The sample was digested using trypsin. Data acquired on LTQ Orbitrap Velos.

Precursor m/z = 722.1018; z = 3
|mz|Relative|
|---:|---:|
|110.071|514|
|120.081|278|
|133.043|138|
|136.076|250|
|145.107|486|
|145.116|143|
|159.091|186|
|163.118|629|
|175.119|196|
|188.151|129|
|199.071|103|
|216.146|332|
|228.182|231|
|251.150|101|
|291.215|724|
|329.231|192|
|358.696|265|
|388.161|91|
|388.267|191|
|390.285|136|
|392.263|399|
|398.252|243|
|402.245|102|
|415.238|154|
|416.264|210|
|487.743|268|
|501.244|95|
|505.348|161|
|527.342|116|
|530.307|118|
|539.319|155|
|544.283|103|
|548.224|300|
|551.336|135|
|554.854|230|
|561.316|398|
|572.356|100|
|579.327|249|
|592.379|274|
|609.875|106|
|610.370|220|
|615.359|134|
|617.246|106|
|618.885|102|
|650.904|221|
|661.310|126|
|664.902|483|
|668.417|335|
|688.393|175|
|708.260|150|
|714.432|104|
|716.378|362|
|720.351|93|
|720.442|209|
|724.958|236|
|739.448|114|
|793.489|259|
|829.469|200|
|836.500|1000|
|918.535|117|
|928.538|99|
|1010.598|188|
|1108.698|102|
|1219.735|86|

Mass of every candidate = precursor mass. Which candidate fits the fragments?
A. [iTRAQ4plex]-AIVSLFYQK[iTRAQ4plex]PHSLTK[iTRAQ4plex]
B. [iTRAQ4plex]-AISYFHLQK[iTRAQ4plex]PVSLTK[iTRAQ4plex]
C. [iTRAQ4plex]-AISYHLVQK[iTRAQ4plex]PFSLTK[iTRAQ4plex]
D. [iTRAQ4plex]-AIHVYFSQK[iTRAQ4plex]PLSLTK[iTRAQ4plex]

Option C, [iTRAQ4plex]-AISYHLVQK[iTRAQ4plex]PFSLTK[iTRAQ4plex]. b and y ions matched to peaks: 7 for A, 10 for B, 22 for C and 7 for D.

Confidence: 0.99
Fragment annotation:
836.500: y6
291.215: y1
110.071: H immonium
664.902: b9 2+
392.263: y2
561.316: b4-H2O
668.417: y9 2+
216.146: b1
120.081: F immonium
592.379: y4
358.696: b5 2+
793.489: y11 2+
136.076: Y immonium
579.327: b4
398.252: b3-H2O
724.958: y10 2+
554.854: y7 2+
610.370: y8-NH3 2+
416.264: b3
829.469: b6
329.231: b2
388.267: a3
505.348: y3
415.238: b6 2+
188.151: a1
918.535: y13 2+
739.448: y5
609.875: y8-H2O 2+
618.885: y8 2+
1108.698: y7
251.150: internal-HL
928.538: b7
501.244: internal-ISYH
388.161: internal-SYH
1219.735: y8-NH3